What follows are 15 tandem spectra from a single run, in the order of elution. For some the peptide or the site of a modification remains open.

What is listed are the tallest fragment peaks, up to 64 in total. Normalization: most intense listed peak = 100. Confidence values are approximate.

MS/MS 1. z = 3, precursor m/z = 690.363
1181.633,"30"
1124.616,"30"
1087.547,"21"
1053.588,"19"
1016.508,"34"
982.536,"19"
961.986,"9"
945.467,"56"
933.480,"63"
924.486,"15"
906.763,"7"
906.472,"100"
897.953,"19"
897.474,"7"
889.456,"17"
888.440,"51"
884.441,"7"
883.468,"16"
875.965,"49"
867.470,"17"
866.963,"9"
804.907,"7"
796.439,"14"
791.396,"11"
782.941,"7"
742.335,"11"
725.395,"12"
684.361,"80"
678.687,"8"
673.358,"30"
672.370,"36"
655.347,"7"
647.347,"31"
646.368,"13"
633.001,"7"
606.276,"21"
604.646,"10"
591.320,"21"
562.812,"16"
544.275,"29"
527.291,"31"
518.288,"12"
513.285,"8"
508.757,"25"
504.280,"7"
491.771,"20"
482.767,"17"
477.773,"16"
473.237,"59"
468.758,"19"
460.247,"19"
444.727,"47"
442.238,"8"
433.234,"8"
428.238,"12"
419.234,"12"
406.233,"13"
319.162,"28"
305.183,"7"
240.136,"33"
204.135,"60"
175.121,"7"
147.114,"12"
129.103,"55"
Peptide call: EKPSRGEVVAAGPGKTADDGK
Probability: 0.99
Formula: C86H145N27O32
Monoisotopic mass: 2068.0549 Da
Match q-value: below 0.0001
Protein: Co-chaperonin GroES (groES, Q72AL5)
Species: Nitratidesulfovibrio vulgaris
Peaks accounted for:
906.47 y19^2
684.36 precursor-18^3
933.48 b19^2
204.14 y2
473.24 y10^2
945.47 y10
129.10 y1-18
888.44 y9
875.97 b18^2
444.73 y9^2
1016.51 y11
240.14 b2-18
647.35 y20^3
527.29 b10^2
1181.63 b12
1124.62 b11
544.28 y12^2
319.16 y3
508.76 y11^2
606.28 y6
591.32 b12^2
1087.55 y12
491.77 b9^2
982.54 b9
897.95 y19-17^2
482.77 b9-18^2
867.47 b18-18^2 iso1
883.47 b8
562.81 b11^2
518.29 b10-18^2
147.11 y1
791.40 y8
604.65 y19^3
961.99 b20^2
866.96 b18-18^2
442.24 b4
433.23 b8-18^2
655.35 b6
897.47 y19-18^2

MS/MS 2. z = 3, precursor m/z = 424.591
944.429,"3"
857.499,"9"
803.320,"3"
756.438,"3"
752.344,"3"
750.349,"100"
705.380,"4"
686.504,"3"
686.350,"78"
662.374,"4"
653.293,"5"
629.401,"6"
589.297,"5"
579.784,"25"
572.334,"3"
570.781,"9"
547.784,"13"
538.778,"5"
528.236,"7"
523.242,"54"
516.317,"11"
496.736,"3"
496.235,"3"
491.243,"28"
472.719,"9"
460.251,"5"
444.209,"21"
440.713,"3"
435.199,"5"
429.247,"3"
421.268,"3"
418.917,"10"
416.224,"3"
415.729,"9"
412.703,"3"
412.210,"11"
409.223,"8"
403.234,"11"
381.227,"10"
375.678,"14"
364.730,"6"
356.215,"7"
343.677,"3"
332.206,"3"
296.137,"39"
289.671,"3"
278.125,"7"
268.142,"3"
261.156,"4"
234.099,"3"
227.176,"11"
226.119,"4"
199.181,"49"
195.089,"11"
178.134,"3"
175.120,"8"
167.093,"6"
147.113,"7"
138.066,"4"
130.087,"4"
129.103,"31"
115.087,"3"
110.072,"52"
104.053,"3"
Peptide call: KASKPMIIAANK
Probability: 0.90
Formula: C56H102N16O15S
Monoisotopic mass: 1270.7431 Da
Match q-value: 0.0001
Protein: GTP1/OBG family:ATP/GTP-binding site motif A (P-loop):TGS domain (MMP1122, Q6LY69)
Species: Methanococcus maripaludis
Peaks accounted for:
129.10 y1-18
516.32 y5
403.23 y4
418.92 precursor-17^3
857.50 y8
147.11 y1
629.40 y6
261.16 y2
130.09 y1-17
429.25 y8^2
756.44 b7
572.33 y11^2
104.05 Imm-M

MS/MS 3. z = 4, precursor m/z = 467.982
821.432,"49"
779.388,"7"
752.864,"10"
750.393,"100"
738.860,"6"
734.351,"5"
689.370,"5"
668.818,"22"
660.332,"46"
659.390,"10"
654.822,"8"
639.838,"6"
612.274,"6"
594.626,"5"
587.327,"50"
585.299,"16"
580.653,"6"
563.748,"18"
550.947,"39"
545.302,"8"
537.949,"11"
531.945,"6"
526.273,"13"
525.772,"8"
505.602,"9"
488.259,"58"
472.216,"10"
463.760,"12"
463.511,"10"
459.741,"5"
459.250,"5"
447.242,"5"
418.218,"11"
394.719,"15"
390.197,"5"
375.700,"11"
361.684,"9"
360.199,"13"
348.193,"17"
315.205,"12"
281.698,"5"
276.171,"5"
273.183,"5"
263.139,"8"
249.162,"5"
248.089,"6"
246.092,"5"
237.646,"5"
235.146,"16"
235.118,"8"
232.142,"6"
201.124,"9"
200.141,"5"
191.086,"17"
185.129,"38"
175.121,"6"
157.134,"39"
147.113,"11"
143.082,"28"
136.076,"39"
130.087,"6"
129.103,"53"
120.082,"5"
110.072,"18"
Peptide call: none found

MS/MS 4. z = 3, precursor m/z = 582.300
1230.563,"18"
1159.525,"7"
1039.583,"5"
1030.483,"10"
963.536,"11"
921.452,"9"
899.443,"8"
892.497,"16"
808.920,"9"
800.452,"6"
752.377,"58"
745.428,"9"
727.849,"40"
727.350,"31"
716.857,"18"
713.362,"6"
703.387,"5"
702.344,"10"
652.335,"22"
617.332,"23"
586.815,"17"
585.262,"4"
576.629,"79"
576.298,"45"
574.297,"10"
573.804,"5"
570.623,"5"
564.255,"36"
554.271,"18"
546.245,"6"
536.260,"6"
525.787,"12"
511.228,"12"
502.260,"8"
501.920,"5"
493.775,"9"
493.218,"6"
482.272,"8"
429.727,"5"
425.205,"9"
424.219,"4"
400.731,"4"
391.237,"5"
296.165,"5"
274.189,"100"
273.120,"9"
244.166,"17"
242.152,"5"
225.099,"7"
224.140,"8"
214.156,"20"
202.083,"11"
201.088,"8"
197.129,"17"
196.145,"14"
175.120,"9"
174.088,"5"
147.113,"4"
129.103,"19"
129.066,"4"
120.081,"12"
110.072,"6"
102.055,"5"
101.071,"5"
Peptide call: QLAEMWKRPESDVR
Probability: 0.99
Formula: C75H121N23O23S
Monoisotopic mass: 1743.8726 Da
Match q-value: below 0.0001
Protein: Carbamoyl phosphate synthase large chain (carB, Q72FQ1)
Species: Nitratidesulfovibrio vulgaris
Peaks accounted for:
274.19 y2
576.63 precursor-17^3
752.38 y12^2
576.30 precursor-18^3
727.85 b12-17^2
727.35 b12-18^2
652.34 y10^2
214.16 a2
716.86 y11^2
586.82 y9^2
702.34 y6
808.92 y13^2
493.78 y8^2
175.12 y1
425.21 b4-17
201.09 int AE
224.14 b2-18
296.17 b3-17
242.15 b2
429.73 y7^2
501.92 y12^3
101.07 a1
102.06 Imm-E
424.22 b4-18
Further peaks fit a co-eluting peptide: NSAFKPEFPK, 2+, precursor 582.81. Ions: y1 147.11, b2 202.08, y2 244.17, b3 273.12, y3 391.24, y5 617.33, y6 745.43, y7 892.50, b8 921.45, y8 963.54

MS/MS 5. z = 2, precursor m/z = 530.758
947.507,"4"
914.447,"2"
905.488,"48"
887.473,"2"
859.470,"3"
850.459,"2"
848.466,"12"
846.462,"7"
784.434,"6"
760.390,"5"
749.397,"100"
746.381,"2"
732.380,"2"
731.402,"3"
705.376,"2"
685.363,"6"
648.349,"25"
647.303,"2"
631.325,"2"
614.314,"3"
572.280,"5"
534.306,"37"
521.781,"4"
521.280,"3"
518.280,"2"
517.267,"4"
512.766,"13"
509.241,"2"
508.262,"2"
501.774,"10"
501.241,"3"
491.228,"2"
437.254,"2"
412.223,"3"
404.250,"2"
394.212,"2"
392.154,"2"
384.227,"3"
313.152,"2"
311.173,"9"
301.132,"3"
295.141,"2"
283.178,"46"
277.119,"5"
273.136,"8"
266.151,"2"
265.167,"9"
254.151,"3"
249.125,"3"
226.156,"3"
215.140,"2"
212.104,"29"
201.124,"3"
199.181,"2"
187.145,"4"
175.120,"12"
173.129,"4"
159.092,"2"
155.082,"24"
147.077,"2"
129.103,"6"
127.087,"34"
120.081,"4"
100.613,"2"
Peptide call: NWLDKDAAAG
Probability: 0.90
Formula: C46H69N13O16
Monoisotopic mass: 1059.4985 Da
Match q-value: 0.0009
Protein: CDP-diacylglycerol--glycerol-3-phosphate 3-phosphatidyltransferase (pgsA, Q72AZ4)
Species: Nitratidesulfovibrio vulgaris
Peaks accounted for:
273.14 a2
760.39 y8
301.13 b2
147.08 y2
647.30 y7
914.45 b8
159.09 Imm-W

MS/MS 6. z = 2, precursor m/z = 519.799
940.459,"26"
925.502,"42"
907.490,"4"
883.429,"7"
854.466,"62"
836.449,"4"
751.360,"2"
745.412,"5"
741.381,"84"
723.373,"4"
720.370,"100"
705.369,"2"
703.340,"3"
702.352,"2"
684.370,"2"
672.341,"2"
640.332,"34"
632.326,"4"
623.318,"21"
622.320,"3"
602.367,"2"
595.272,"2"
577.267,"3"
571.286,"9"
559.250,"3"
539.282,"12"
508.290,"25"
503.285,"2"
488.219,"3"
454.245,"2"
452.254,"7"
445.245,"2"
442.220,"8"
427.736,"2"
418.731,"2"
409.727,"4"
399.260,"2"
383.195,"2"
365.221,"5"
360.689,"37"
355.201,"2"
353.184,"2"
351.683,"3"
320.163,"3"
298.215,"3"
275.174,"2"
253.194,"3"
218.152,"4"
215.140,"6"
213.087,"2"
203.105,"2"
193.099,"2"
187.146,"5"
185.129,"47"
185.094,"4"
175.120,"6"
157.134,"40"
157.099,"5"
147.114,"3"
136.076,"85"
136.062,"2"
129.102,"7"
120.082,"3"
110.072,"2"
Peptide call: IAITTSSFAK
Probability: 0.99
Formula: C47H79N11O15
Monoisotopic mass: 1037.5757 Da
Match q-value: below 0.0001
Protein: D-isomer specific 2-hydroxyacid dehydrogenase family protein (DVU_0339, Q72F75)
Species: Nitratidesulfovibrio vulgaris
Peaks accounted for:
741.38 y7
854.47 y8
185.13 b2
925.50 y9
157.13 a2
640.33 y6
539.28 y5
129.10 y1-18
452.25 y4
215.14 int IT
365.22 y3
187.15 int IT-28
907.49 y9-18
218.15 y2
723.37 y7-18
836.45 y8-18
185.09 int TT-18
147.11 y1
298.22 b3
120.08 Imm-F
622.32 y6-18
399.26 b4
454.25 y9-18^2
203.11 int TT
418.73 y8-18^2
427.74 y8^2
Further peaks fit a co-eluting peptide: VGYPDGLYR, 2+, precursor 520.27. Ions: b2 157.10, y1 175.12, b3 320.16, y4 508.29, y5 623.32, b7 702.35, y6 720.37, y7 883.43, y8 940.46

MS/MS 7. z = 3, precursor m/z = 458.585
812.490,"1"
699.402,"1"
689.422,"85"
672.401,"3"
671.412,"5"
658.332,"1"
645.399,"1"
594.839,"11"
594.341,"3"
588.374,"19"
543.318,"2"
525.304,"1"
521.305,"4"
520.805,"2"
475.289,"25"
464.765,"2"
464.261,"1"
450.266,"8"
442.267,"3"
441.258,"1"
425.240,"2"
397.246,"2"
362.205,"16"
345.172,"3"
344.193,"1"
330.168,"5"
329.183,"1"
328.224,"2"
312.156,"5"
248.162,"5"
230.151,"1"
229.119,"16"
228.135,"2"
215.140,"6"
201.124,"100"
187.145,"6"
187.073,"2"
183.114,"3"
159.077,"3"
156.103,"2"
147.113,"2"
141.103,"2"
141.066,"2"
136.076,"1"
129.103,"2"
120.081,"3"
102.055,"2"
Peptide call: GEFLRLPNSANR
Probability: 0.90
Formula: C59H96N20O18
Monoisotopic mass: 1372.7211 Da
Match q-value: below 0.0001
Protein: Peptidase, M23/M37 family (DVU_1851, Q72AY9)
Species: Nitratidesulfovibrio vulgaris
Peaks accounted for:
594.34 y10^2
120.08 Imm-F
159.08 a2
520.81 y9^2
187.07 b2
102.06 Imm-E
658.33 y6
464.26 b8^2
Further peaks fit a co-eluting peptide: DITLINTK, 2+, precursor 459.27. Ions: y1 147.11, b2 229.12, y2 248.16, b3 330.17, y3 362.21, y4 475.29, y5 588.37, y6 689.42

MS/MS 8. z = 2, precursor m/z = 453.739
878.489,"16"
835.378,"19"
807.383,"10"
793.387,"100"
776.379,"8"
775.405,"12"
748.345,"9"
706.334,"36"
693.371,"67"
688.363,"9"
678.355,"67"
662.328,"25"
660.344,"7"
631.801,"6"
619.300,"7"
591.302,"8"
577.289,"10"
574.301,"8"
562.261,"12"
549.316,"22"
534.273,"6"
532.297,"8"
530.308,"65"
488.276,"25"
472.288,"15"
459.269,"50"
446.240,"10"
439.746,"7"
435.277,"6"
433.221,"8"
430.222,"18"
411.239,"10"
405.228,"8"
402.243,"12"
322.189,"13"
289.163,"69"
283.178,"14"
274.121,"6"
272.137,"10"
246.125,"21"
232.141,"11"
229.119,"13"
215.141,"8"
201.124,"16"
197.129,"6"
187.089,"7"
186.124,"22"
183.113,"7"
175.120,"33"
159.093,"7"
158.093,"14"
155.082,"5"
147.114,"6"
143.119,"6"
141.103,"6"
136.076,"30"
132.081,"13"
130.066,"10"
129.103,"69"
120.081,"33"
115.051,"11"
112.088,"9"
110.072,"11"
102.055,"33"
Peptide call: IDENIFR
Probability: 0.90
Formula: C40H63N11O13
Monoisotopic mass: 905.4607 Da
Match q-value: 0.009
Protein: Peptidase, M16 family (DVU_0941, Q72DI8)
Species: Nitratidesulfovibrio vulgaris
Peaks accounted for:
793.39 y6
678.36 y5
175.12 y1
120.08 Imm-F
102.06 Imm-E
549.32 y4
201.12 a2
158.09 y1-17
229.12 b2
322.19 y2
112.09 Imm-R-17
532.30 y4-17
660.34 y5-18
435.28 y3
Further peaks fit a co-eluting peptide: SWRFEEPGKYAGLGGR, 4+, precursor 453.23. Ions: y2 232.14, b2 274.12, y3 289.16, b3 430.22, y5 459.27, y6 530.31, b4 577.29, y7 693.37, b5 706.33, b6 835.38, y9 878.49

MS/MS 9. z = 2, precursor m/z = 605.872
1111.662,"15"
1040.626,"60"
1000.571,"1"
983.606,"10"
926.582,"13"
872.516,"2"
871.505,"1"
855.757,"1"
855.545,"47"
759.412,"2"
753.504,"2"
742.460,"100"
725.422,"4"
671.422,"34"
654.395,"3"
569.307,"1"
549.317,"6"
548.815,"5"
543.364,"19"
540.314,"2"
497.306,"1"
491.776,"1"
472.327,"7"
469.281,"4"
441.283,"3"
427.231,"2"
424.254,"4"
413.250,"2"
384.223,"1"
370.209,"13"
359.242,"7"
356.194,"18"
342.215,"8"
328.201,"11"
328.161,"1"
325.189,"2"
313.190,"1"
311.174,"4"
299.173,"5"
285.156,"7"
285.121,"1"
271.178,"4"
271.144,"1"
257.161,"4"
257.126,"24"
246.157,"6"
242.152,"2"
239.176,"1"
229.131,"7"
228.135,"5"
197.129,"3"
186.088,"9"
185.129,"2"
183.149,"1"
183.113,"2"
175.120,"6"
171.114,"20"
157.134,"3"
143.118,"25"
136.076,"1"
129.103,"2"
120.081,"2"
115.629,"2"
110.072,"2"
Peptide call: VAGGAIAQALLAR
Probability: 0.99
Formula: C53H95N17O15
Monoisotopic mass: 1209.7194 Da
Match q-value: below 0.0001
Protein: Chorismate synthase (aroC, Q72DN5)
Species: Nitratidesulfovibrio vulgaris
Peaks accounted for:
742.46 y7
1040.63 y11
855.55 y8
671.42 y6
143.12 a2
257.13 int AGGA
171.11 b2
543.36 y5
356.19 b5
1111.66 y12
926.58 y9
328.20 a5
983.61 y10
186.09 int AGG
342.22 y3-17
229.13 y2-17
472.33 y4
359.24 y3
285.16 b4
175.12 y1
246.16 y2
299.17 int GGAI
228.14 b3
469.28 b6
257.16 a4
441.28 a6
157.13 int AI-28
654.40 y6-17
540.31 b7
185.13 int AI
242.15 int GAI
313.19 int IAQ
384.22 int AIAQ

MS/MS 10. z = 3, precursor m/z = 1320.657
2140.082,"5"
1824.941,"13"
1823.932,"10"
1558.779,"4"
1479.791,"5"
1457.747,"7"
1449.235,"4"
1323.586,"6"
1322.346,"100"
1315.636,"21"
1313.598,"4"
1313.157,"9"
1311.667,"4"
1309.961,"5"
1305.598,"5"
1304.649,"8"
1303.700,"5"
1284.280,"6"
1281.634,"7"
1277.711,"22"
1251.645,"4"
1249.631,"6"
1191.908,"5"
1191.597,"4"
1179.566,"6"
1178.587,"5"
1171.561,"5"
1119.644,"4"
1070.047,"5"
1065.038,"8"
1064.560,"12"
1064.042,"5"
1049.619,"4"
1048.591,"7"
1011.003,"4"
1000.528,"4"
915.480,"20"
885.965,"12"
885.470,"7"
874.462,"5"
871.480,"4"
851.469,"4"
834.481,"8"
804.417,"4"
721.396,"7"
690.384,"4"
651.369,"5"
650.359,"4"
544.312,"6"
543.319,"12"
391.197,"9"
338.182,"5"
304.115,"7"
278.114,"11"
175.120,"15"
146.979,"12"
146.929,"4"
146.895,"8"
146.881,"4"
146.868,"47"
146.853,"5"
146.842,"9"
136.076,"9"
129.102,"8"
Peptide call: no peptide assigned

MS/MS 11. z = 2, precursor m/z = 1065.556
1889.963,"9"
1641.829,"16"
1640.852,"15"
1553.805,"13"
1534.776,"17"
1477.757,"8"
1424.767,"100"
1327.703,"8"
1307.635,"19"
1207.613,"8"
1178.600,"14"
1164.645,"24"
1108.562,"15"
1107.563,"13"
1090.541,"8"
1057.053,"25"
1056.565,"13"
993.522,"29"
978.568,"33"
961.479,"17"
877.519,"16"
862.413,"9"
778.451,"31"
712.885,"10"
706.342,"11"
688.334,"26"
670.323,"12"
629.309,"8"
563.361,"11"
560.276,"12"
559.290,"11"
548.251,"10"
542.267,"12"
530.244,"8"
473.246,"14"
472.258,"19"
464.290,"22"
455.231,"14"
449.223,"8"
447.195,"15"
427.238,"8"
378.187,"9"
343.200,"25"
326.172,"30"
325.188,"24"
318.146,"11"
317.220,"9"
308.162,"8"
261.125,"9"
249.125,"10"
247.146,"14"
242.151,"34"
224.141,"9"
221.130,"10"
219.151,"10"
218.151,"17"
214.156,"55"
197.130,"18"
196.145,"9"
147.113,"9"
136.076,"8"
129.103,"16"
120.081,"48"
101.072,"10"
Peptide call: QITFSEPYWTVSQVFVAK
Probability: 0.99
Formula: C102H148N22O28
Monoisotopic mass: 2129.0833 Da
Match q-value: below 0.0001
Protein: Amino acid ABC transporter, periplasmic amino acid-binding protein (DVU_0386, Q72F29)
Species: Nitratidesulfovibrio vulgaris
Peaks accounted for:
1424.77 y12
214.16 a2
120.08 Imm-F
242.15 b2
978.57 y9
778.45 y7
326.17 b3-17
688.33 b6-18
343.20 b3
325.19 b3-18
1164.65 y10
464.29 y4
472.26 b4-18
218.15 y2
129.10 y1-18
877.52 y8
1640.85 y14
473.25 b4-17
1553.81 y13
560.28 b5-17
559.29 b5-18
706.34 b6
563.36 y5
712.89 y12^2
249.13 int TF
221.13 int TF-28
101.07 a1
548.25 int PYWT
317.22 y3
224.14 b2-18
261.13 int PY
147.11 y1
136.08 Imm-Y
1327.70 y11
Further peaks fit a co-eluting peptide: FVMAFGGIEANPQFTTLMR, 2+, precursor 1065.54. Ions: b2 247.15, b3 378.19, b4 449.22, y8 993.52, y9 1107.56, y10 1178.60, y13 1477.76, y14 1534.78

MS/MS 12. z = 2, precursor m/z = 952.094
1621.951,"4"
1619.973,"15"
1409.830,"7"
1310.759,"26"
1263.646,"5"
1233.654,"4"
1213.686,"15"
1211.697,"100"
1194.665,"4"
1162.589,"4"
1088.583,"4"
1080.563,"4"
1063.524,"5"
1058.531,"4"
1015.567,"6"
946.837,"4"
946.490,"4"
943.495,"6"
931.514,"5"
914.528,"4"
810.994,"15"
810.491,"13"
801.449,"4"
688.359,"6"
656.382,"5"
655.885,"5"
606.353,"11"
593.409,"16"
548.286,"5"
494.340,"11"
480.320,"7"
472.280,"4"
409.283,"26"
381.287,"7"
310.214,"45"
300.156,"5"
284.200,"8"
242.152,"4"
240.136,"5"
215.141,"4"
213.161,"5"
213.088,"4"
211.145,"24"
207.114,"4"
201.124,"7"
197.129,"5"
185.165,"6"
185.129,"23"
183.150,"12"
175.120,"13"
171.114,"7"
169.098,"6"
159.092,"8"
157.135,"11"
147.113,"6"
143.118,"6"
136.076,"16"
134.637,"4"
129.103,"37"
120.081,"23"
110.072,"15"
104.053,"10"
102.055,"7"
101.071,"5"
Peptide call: ALVPLVVPVTLLNHYVR
Probability: 0.90
Formula: C91H151N23O21
Monoisotopic mass: 1902.1455 Da
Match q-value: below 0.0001
Protein: DUF1722 domain-containing protein (DVU_2976, Q726Y0)
Species: Nitratidesulfovibrio vulgaris
Peaks accounted for:
1211.70 y10
310.21 int LVP
409.28 int VPLV
1310.76 y11
211.15 int PL
185.13 b2
593.41 b6
136.08 Imm-Y
110.07 Imm-H
1619.97 y14
810.99 y14^2 iso1
810.49 y14^2
175.12 y1
183.15 int PL-28
157.14 a2
606.35 y10^2
494.34 b5
284.20 b3
201.12 int VT
1409.83 y12
185.17 int LV-28
688.36 y5
1015.57 y8
213.16 int LV
197.13 int VP
656.38 y11^2 iso1
655.89 y11^2
215.14 int TL
801.45 y6
1194.67 y10-17
914.53 y7

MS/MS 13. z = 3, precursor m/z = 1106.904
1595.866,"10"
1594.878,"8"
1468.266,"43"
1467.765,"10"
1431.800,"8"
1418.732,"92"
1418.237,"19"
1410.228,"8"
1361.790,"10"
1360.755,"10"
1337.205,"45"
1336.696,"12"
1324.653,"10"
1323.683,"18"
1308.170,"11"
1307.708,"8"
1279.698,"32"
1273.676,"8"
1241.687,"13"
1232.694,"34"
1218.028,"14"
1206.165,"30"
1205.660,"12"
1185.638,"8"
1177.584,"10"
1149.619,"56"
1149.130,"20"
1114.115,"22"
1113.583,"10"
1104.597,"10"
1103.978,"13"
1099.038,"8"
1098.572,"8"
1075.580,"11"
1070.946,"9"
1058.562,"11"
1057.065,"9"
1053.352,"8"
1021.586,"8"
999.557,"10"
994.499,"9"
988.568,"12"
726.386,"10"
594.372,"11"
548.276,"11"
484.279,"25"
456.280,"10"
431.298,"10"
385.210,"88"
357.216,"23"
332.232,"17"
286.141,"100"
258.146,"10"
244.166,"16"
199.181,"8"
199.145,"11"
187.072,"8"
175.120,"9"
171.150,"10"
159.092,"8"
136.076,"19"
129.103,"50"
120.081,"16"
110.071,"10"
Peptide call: no confident match

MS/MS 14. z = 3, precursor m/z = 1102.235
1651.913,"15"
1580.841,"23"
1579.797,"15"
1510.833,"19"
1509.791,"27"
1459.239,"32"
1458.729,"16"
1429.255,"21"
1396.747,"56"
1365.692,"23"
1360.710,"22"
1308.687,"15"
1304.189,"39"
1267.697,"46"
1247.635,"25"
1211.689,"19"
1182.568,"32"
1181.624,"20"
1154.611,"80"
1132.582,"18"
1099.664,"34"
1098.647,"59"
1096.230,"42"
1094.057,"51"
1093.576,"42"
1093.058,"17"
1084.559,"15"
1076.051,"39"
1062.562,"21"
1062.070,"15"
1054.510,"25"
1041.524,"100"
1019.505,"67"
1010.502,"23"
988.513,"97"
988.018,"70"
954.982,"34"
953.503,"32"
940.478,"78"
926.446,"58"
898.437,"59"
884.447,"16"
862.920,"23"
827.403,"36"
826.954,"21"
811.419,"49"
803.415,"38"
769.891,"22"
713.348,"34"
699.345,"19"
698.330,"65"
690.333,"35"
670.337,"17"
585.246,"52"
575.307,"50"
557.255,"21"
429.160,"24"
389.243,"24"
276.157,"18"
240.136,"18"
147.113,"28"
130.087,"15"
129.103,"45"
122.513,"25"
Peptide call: AASSMHLLDQQKDLDAALEILTHLDGELEK
Probability: 0.99
Formula: C142H234N38O50S
Monoisotopic mass: 3303.6657 Da
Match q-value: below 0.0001
Protein: H(2)-forming methylenetetrahydromethanopterin dehydrogenase related protein (hmdII, Q6LWJ3)
Species: Methanococcus maripaludis
Peaks accounted for:
1041.52 y9
1154.61 y10
940.48 y8
1019.51 b19^2
698.33 b7
898.44 b17^2
926.45 b9
1396.75 y12
585.25 b6
575.31 y5
811.42 b8
1267.70 y11
129.10 y1-18
1096.23 precursor-18^3
1076.05 b20^2
1304.19 y23^2
803.42 y7
827.40 b15^2
690.33 y6
954.98 b18^2
713.35 b13^2
1182.57 b11
1459.24 b27^2 iso1
147.11 y1
1247.64 y22^2
1054.51 b10
389.24 y3
862.92 b16^2
1010.50 b19-18^2
1365.69 b25^2
1580.84 y14
769.89 b14^2
1360.71 y24^2
1429.26 y25^2
557.26 a6
1062.56 y19^2 iso1
1181.62 y21-17^2
1132.58 b21^2
276.16 y2
670.34 a7
1458.73 b27^2
130.09 y1-17
1579.80 b29^2
1651.91 y15
1062.07 y19^2

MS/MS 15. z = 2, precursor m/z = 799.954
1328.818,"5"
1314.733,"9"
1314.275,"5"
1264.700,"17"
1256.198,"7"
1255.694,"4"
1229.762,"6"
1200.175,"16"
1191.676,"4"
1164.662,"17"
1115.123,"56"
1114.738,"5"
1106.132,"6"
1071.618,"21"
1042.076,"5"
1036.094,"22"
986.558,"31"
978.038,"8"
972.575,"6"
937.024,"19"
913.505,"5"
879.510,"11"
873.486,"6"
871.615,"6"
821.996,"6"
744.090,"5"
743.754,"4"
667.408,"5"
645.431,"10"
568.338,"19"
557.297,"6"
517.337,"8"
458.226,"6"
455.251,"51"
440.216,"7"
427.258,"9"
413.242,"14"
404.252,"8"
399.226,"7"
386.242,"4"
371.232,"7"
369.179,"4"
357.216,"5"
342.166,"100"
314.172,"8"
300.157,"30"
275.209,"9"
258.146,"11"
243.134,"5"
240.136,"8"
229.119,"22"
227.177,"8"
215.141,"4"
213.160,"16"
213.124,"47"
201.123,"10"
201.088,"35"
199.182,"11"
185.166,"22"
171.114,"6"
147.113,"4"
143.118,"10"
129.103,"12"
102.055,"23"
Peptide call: LSPETVVAAVMGVLGR
Probability: 0.60
Peaks accounted for:
102.06 Imm-E
1071.62 y11
201.12 b2
427.26 y4-17
972.58 y10
873.49 y9

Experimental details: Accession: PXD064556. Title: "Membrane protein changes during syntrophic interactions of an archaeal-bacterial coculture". The study's record names Nitratidesulfovibrio vulgaris str. Hildenborough and Methanococcus maripaludis S2. Proteins were digested with trypsin. The fragmentation method was HCD, and the measurements were made on Orbitrap Exploris 480.